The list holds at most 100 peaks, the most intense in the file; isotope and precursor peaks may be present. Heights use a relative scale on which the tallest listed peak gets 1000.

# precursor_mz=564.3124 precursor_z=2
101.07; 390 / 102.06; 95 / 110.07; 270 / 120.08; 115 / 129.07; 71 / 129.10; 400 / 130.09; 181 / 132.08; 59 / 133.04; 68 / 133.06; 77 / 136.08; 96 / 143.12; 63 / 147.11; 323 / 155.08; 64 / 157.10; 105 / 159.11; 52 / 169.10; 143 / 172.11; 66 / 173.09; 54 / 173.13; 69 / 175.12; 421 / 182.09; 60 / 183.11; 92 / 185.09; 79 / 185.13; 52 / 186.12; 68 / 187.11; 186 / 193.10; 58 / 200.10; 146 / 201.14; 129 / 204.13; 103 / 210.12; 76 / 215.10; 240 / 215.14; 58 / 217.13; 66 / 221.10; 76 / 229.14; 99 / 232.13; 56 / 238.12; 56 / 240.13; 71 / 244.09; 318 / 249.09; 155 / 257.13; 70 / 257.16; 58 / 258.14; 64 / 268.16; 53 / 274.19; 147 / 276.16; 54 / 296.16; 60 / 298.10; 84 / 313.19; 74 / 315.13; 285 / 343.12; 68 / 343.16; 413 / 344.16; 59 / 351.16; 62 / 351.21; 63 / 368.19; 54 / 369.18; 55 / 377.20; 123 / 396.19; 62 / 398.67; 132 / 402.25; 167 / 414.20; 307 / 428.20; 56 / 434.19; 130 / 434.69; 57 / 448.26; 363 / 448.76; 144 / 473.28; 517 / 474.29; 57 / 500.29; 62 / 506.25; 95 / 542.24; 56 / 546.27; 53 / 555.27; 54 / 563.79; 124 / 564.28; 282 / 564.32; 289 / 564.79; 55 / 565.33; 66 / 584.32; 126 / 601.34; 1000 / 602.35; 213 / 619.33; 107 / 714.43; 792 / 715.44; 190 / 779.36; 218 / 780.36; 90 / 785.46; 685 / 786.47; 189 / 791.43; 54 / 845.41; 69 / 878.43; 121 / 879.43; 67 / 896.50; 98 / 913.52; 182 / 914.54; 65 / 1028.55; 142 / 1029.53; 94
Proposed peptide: VDQAIQAQVR 0.99
Theoretical neutral mass: 1126.6095 Da | Mass error: +0.7 ppm | Intensity explained: 50% | Backbone bonds with an ion: 9 of 9 | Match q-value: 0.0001 | Source protein: Syntenin-2 (SDCBP2, Q9H190) | Order taken from the database: none
Matched peaks: 101.07 = immonium Q, 172.11 = int. QA-CO, 175.12 = y1+, 185.13 = int. AI, 187.11 = a2+, 200.10 = int. QA, 215.10 = b2+, 244.09 = int. DQ, 257.16 = y2-NH3+, 274.19 = y2+, 313.19 = int. QAI, 315.13 = int. DQA, 343.16 = b3+, 344.16 = b3+ M+1, 396.19 = b4-H2O+, 402.25 = y3+, 414.20 = b4+, 473.28 = y4+, 474.29 = y4+ M+1, 584.32 = y5-NH3+, 601.34 = y5+, 602.35 = y5+ M+1, 714.43 = y6+, 785.46 = y7+, 786.47 = y7+ M+1, 896.50 = y8-NH3+, 913.52 = y8+, 1028.55 = y9+
Apparently also in the isolation window: M(+15.99)TVC(+57.02)LETEK [z=2] - 147.11 = y1+, 249.09 = b2+, 276.16 = y2+, 377.20 = y3+, 506.25 = y4+, 619.33 = y5+, 779.36 = y6+, 878.43 = y7+

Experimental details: Organisms in this study: Homo sapiens and Mus musculus. Recorded for this sample: material: pancreatic islets. Proteolysis: trypsin. MS instrument: Q Exactive | fragmentation: HCD.